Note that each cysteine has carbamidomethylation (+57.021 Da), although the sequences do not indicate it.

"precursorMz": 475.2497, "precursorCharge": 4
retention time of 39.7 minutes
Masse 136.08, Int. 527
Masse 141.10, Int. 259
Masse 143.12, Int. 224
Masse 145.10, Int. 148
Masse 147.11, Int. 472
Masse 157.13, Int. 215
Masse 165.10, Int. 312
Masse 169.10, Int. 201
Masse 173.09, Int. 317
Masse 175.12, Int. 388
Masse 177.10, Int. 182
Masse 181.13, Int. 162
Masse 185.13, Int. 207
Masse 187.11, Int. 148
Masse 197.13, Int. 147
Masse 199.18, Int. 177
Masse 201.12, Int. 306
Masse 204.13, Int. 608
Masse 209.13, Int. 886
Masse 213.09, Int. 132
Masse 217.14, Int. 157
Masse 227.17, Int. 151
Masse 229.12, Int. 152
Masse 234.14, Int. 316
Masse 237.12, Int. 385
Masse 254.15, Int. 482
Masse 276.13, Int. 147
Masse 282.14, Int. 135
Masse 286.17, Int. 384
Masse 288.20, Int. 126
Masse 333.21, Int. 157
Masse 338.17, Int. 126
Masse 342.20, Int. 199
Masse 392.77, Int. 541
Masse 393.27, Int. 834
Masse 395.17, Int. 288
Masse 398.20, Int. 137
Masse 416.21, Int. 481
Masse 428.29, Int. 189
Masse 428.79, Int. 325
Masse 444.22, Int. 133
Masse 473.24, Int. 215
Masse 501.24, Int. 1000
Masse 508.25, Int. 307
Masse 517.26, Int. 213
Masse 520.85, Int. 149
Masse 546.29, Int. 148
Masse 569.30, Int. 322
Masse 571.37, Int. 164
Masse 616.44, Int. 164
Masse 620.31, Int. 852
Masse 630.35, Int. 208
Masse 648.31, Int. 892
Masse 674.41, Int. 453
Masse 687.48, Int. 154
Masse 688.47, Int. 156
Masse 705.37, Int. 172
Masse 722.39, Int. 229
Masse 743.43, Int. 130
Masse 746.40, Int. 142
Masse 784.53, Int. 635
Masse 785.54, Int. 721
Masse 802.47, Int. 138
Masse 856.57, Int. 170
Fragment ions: y_1 (147.11), y_2 (204.13), y_4 (416.21), y_5 (517.26), y_6 (630.35), y_7 (743.43), y_11^2 (569.30), b_4 (444.22), b_5 (501.24), b_6 (648.31), y_2-NH3 (187.11), y_4-H2O (398.20), a_5 (473.24), a_6 (620.31), int GAEH (395.17)
Best match: RTEGGFLGAEHILTPDGK
Conf.: confident
Calculated monoisotopic mass: 1896.9694 Da
Precursor mass error: +0.2 ppm
Bond coverage: 10 of 17
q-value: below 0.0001
Species: Phaeodactylum tricornutum

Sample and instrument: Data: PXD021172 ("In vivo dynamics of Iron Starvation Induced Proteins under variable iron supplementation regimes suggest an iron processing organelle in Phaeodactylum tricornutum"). The sample was taken from Phaeodactylum tricornutum. Sample conditions: material: cells. Digest: trypsin. Analysis was carried out on Q Exactive Plus.